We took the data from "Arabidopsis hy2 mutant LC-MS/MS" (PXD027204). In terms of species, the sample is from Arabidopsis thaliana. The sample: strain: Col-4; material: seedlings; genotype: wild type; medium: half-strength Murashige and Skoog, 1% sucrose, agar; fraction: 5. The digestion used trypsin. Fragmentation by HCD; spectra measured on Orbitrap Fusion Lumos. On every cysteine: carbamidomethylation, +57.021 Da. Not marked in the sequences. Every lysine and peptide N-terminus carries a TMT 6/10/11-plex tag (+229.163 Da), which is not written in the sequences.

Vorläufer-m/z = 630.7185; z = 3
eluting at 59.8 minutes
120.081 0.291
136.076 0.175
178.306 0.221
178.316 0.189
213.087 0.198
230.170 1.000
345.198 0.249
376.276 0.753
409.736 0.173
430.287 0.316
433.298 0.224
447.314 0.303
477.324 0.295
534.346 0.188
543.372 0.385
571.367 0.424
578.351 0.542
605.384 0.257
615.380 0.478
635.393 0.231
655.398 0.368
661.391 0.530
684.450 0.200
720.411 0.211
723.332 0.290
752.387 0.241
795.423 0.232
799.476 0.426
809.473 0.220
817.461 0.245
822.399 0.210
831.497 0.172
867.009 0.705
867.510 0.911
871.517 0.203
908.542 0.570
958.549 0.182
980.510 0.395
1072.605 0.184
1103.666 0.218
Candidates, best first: {"DVVESIKPGMK": "90%"}
Neutral mass: 1889.134 Da
Interpreted peaks:
230.170 → whole tag
345.198 → b1
376.276 → y1
615.380 → b7++
655.398 → b8-NH3++
661.391 → y4
Further peaks fit a co-eluting peptide: IEVIDASNPDQTK/3 at m/z 630.02, with y2 477.324, b3 571.367, y3 605.384, b4 684.450, y4 720.411, b5 799.476, y5 817.461